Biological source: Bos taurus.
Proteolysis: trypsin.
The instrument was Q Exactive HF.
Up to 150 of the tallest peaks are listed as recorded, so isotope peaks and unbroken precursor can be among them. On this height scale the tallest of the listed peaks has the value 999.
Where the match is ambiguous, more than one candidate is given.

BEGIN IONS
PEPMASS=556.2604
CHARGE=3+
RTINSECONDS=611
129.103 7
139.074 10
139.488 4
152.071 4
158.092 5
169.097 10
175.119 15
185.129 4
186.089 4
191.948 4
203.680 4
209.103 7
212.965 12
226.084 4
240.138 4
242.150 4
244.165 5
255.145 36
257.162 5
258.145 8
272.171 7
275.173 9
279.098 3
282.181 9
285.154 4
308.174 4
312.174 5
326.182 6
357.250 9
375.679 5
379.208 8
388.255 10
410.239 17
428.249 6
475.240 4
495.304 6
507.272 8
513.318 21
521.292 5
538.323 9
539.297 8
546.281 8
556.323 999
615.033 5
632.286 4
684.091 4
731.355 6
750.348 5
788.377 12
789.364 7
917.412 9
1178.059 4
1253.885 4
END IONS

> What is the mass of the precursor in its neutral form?
Multiplying (m/z − 1.00728) by 3 gives a neutral mass of 1665.759 Da.

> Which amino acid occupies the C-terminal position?
Arginine, symbol R.

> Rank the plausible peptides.
HAVAQNEEGNAAYHR (prob. 99%)

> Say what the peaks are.
* 175.119 = y1
* 312.174 = y2
* 475.240 = y3
* 546.281 = y4
* 731.355 = y6
* 788.377 = y7
* 917.412 = y8
* 209.103 = b2
* 308.174 = b3
* 379.208 = b4
* 507.272 = b5
* 750.348 = b7
* 375.679 = b7²⁺
* 158.092 = y1-NH3
* 242.150 = internal-AVA

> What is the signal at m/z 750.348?
Peak m/z 750.348 -> b7: the first 7 residues (HAVAQNE), charge 1+.

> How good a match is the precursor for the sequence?
The calculated m/z is 556.2609, so the error is -0.8 ppm.